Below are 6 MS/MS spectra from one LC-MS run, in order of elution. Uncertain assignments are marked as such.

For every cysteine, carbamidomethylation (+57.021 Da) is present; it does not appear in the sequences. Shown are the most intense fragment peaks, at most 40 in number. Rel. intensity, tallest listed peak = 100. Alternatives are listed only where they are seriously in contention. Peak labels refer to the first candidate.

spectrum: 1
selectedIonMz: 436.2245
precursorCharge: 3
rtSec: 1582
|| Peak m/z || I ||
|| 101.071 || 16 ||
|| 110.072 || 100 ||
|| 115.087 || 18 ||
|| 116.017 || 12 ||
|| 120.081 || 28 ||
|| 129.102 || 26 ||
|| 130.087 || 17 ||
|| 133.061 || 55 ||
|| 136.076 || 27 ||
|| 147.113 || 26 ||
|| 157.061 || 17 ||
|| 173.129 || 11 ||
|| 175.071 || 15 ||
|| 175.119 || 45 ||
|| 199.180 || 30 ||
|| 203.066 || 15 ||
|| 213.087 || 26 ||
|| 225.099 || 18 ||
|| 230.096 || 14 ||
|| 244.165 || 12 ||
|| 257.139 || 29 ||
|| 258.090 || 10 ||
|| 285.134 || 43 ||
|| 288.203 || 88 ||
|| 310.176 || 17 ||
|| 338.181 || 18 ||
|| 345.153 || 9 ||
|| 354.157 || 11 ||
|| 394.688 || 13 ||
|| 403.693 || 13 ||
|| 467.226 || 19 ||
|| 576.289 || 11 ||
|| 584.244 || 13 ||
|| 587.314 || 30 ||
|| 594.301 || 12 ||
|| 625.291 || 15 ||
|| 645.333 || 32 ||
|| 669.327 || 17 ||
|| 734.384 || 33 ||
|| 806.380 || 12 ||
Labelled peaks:
175.119: y1 +R
467.226: y3 +YE
625.291: y5 +SA
225.099: b2 +SH
338.181: b3 +I
101.071: imm Q
110.072: imm H
136.076: imm Y
Putative peptide: SHIITQSAYER at M+2
Match confidence: weak, 40%

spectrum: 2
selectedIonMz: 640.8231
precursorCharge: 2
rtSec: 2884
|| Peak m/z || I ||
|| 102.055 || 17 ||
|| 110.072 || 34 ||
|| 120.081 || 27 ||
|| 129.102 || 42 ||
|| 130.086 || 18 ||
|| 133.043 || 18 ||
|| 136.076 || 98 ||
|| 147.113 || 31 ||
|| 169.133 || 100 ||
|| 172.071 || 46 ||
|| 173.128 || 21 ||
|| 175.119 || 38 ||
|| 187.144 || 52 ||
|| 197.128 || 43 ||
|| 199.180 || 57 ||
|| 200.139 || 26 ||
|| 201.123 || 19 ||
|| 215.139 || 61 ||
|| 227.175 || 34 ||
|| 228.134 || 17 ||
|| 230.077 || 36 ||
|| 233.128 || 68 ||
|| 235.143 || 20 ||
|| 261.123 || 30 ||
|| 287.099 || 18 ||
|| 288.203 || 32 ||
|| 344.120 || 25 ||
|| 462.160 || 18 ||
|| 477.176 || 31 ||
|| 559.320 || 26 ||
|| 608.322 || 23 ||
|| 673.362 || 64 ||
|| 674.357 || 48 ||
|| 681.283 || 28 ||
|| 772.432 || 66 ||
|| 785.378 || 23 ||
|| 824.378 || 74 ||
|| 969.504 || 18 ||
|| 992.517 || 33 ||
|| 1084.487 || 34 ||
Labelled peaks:
147.113: y1 +K
681.283: y6
227.175: b2 +LL
129.102: y1-18
130.086: y1-17
199.180: a2
102.055: imm E
133.043: imm C(cam)
Putative peptide: LLEEIGTDCTK at M+2
Match confidence: weak, 55%

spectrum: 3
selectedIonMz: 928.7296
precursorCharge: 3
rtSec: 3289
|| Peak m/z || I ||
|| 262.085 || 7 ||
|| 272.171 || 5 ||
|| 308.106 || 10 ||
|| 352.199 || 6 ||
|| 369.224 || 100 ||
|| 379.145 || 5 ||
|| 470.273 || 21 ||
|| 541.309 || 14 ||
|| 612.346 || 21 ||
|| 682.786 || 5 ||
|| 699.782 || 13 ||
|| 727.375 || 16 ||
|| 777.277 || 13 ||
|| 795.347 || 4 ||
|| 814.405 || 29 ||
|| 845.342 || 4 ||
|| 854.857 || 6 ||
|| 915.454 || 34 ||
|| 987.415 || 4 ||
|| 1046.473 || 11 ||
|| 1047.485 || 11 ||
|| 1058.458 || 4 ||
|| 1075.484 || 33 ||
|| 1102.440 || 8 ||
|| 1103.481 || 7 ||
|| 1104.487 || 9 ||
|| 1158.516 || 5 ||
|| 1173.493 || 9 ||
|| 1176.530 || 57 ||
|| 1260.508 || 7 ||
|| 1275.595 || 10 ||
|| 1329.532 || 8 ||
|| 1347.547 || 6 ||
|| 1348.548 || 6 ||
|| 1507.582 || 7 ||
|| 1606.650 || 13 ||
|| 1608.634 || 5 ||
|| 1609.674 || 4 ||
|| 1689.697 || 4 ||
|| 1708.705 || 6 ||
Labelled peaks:
272.171: y2 +PR
369.224: y3 +P
470.273: y4 +T
541.309: y5 +A
612.346: y6 +A
727.375: y7 +D
814.405: y8 +S
915.454: y9 +T
1075.484: y10 +C
1176.530: y11 +T
1275.595: y12 +V
1609.674: y15 +SSC
308.106: b2 +FC
379.145: b3 +A
777.277: b6 +TCH
987.415: b8 +PL
1102.440: b9 +D
1173.493: b10 +A
1260.508: b11 +S
1347.547: b12 +S
1507.582: b13 +C
1606.650: b14 +V
352.199: y3-17
1058.458: y10-17
1158.516: y11-18
1329.532: b12-18
1689.697: b15-18
845.342: b15-18^2+
262.085: int(TC)
1348.548: b12 isotope
Putative peptide: FCATCHPLDASSCVTCTSDAATPPR at M+2
Match confidence: very strong, 99%
Modified residues: only the fixed ones
Monoisotopic mass: 2781.1615 Da
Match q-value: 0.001
Protein: High cysteine membrane protein (GL50803_0016454, A8BB88)
Organism: Giardia intestinalis

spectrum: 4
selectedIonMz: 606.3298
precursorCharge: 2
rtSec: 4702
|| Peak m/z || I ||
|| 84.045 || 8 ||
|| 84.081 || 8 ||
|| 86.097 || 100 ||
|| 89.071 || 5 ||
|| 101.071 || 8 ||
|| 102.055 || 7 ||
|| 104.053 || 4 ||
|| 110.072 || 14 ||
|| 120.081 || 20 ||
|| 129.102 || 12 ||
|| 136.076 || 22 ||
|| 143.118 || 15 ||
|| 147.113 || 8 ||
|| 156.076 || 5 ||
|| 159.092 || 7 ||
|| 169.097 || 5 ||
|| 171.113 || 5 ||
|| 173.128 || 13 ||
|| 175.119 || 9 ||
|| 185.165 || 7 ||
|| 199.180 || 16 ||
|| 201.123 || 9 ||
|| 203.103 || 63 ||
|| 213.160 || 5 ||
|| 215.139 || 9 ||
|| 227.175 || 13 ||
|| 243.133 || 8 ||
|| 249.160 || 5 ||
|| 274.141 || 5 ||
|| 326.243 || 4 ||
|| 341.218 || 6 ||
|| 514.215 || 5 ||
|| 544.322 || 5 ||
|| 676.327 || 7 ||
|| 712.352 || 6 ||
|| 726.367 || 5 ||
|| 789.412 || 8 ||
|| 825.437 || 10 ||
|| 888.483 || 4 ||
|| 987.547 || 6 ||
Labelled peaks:
203.103: y2 +PS
274.141: y3 +A
726.367: b7
825.437: b8 +V
514.215: int(PDSVD)
86.097: imm L/I
Putative peptide: IPDSVDVVIAPS
Match confidence: moderate, 70%

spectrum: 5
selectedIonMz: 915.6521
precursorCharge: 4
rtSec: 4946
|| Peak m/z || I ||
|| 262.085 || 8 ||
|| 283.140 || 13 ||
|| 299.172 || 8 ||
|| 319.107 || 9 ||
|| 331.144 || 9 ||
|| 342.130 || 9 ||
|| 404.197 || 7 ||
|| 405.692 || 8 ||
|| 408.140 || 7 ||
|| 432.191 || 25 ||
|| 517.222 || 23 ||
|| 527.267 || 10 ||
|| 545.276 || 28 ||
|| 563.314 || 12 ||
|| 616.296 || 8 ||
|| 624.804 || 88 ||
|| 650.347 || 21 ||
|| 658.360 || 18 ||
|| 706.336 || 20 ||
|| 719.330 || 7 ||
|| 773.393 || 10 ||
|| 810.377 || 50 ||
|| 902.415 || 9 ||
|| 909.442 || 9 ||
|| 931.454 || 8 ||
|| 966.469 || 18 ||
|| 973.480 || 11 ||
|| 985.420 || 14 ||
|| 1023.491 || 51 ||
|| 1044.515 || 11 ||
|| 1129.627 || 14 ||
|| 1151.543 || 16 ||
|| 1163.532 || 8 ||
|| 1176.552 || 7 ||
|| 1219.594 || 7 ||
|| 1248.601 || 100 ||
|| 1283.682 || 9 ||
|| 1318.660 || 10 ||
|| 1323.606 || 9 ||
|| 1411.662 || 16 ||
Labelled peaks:
563.314: y5
650.347: y6 +S
810.377: y7 +C
405.692: y7^2+
909.442: y8 +V
966.469: y9 +G
1023.491: y10 +G
1151.543: y11 +Q
1248.601: y12 +P
624.804: y12^2+
1411.662: y13 +Y
706.336: y13^2+
262.085: b2 +TC
319.107: b3 +G
432.191: b4 +L
545.276: b5 +I
658.360: b6 +I
773.393: b7 +D
931.454: b9 +GT
616.296: y12-17^2+
527.267: b5-18
1163.532: b11-18
404.197: a4
283.140: int(PQG)
331.144: int(CGL)
Putative peptide: TCGLIIDGTSYCSECAVETEYPQGGVCSSTTVR at M+2
Match confidence: very strong, 99%
Modified residues: only the fixed ones
Monoisotopic mass: 3656.5739 Da
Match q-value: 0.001
Protein: VSP with INR (GL50803_0014586, A0A644F893)
Organism: Giardia intestinalis

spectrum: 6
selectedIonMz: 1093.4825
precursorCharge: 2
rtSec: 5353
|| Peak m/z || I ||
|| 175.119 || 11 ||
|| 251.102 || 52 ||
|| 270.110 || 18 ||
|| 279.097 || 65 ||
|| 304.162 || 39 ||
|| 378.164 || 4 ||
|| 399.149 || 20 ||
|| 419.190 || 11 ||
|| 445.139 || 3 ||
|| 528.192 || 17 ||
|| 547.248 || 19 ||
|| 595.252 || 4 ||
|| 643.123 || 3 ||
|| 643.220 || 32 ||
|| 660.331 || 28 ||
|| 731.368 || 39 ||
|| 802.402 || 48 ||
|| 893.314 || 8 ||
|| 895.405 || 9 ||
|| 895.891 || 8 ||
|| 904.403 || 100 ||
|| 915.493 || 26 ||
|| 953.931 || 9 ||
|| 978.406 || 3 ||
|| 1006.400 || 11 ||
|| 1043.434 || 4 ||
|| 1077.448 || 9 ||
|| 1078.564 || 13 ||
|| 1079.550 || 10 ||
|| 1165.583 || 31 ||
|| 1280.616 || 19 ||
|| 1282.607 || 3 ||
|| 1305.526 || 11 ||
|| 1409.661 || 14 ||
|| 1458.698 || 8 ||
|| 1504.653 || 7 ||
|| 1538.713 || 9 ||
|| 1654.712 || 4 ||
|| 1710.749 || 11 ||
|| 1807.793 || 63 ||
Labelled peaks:
175.119: y1 +R
304.162: y2 +E
419.190: y3 +D
547.248: y4 +Q
660.331: y5 +L
731.368: y6 +A
802.402: y7 +A
915.493: y8 +L
1078.564: y9 +Y
1165.583: y10 +S
1280.616: y11 +D
1409.661: y12 +E
1538.713: y13 +E
1710.749: y15 +GD
1807.793: y16 +P
904.403: y16^2+
953.931: y17^2+ +V
279.097: b2 +DY
378.164: b3 +V
895.405: y16-18^2+
895.891: y16-17^2+
251.102: a2
270.110: int(PGD)
399.149: int(PGDE)
528.192: int(PGDEE)
643.220: int(PGDEED)
Putative peptide: DYVPGDEEDSYLAALQDER at M+1
Match confidence: very strong, 99%
Modified residues: none
Monoisotopic mass: 2183.9495 Da
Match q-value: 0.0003
Protein: Ankyrin repeat protein 1 (GL50803_00137684, A8BEL1)
Organism: Giardia intestinalis

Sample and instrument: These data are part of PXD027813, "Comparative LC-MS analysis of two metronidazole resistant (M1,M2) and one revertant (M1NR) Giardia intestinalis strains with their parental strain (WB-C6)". The biological source of the sample is Giardia lamblia ATCC 50803. Sample conditions: material: trophozoite cells; medium: TYI-S-33; strain: WB-C6; genotype: parental, metronidazole sensitive. Digested with trypsin. Acquisition details: instrument Q Exactive Plus, fragmentation HCD.